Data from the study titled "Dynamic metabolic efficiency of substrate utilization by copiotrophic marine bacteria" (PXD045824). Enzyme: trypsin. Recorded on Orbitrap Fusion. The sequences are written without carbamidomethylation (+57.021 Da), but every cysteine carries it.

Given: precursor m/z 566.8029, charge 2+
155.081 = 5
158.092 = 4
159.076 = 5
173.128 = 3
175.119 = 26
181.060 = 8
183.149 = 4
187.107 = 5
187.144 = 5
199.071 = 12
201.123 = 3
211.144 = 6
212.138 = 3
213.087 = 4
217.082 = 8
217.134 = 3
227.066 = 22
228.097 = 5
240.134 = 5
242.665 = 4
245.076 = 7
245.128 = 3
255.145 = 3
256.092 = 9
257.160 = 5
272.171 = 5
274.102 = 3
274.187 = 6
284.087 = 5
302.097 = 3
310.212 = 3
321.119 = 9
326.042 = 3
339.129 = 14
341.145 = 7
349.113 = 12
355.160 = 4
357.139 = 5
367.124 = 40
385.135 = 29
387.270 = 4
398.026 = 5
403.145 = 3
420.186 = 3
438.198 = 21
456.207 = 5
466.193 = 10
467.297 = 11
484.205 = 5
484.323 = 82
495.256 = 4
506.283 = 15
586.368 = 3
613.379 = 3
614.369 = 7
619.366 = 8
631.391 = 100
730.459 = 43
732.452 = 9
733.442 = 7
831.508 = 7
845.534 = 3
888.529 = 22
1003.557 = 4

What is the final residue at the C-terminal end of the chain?
R, that is, arginine.

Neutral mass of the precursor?
The m/z less the proton mass (1.00728), all multiplied by 2, is 1131.591 Da.

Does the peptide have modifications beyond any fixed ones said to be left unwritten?
No modifications to list.

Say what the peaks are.
175.119  y1 +R
274.187  y2 +V
387.270  y3 +L
484.323  y4 +P
631.391  y5 +F
730.459  y6 +V
831.508  y7 +T
888.529  y8 +G
1003.557  y9 +D
245.076  b2 +ED
302.097  b3 +G
403.145  b4 +T
158.092  y1-17
257.160  y2-17
467.297  y4-17
614.369  y5-17
227.066  b2-18
284.087  b3-18
385.135  b4-18
484.205  b5-18
217.082  a2
274.102  a3
159.076  int(GT)
173.128  int(TV-28)
183.149  int(PL-28)
201.123  int(TV)
211.144  int(PL)
217.134  int(FP-28)
245.128  int(FP)
310.212  int(PLV)

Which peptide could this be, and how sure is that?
{"EDGTVFPLVR": 0.99}

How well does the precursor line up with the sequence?
The computed m/z is 566.8035; the error is therefore -1.0 ppm.

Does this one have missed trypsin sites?
Zero.

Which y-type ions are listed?
y1, y2, y3, y4, y5, y6, y7, y8 and y9.

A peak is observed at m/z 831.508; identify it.
The peak at m/z 831.508 comes from y7, that is, the last 7 residues (TVFPLVR), charge 1+.